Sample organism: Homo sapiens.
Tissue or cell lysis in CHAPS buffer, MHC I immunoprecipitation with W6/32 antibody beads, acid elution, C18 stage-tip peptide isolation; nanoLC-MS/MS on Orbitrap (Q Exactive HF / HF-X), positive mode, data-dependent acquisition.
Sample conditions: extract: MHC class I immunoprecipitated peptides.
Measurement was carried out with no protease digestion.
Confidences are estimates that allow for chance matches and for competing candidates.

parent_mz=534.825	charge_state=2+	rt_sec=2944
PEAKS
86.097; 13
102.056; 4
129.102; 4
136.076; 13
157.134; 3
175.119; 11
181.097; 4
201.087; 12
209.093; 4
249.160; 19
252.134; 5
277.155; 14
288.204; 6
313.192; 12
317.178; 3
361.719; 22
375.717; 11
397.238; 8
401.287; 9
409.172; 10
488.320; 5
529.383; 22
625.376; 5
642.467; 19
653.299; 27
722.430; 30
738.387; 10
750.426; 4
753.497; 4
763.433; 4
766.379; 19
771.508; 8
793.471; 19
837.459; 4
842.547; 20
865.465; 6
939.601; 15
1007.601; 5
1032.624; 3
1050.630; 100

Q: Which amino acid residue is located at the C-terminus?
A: Arginine (R)

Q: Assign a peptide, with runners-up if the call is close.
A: EPAEIKIIR (confident, 99%)

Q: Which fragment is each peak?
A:
ion	m/z
y4	529.383
y7	842.547
y5	642.467
y8	939.601
imm(L/I)	86.097
y1	175.119
b4-H2O	409.172
y3	401.287
y6	771.508
y2	288.204
b2-H2O	209.093
a1	102.056
b7-H2O	763.433
y6-H2O	753.497